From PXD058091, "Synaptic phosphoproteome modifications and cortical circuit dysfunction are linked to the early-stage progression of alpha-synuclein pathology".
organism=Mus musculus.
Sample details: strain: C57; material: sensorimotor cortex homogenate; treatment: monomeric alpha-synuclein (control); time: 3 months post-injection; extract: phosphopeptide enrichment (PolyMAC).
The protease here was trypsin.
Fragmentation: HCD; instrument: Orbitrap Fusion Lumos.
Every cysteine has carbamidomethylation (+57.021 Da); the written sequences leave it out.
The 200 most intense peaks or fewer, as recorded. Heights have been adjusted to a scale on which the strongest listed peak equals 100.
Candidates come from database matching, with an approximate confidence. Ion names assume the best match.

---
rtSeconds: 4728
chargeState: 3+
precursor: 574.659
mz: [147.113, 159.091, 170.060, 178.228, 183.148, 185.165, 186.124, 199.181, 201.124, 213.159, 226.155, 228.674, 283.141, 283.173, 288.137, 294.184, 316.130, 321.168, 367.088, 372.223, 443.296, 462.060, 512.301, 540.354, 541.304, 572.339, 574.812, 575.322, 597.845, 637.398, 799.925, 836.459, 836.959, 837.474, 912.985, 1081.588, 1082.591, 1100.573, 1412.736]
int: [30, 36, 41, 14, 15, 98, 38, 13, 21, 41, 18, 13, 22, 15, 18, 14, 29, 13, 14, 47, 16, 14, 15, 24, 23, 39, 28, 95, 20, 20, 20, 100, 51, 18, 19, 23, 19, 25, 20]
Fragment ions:
372.223: y3
159.091: W immonium
147.113: y1
316.130: b2
1081.588: y10
541.304: y10^2
597.845: y11^2
1082.591: y10 13C
288.137: a2
Top hit: WEVLIGSTHILTPQK, 0.90
Modified residues: none; Molecular formula: C80H128N20O22; Monoisotopic mass: 1720.9512 Da; Backbone bonds with an ion: 5 of 14; Protein match: Syntaxin-binding protein 1 (Stxbp1, O08599); Position in protein: 563-577; Protein's organism: Mus musculus; Precursor neutral mass: 1720.955 Da; Residues the ladder does not order: W1-E2, V3-L4, G6-T12, P13-Q14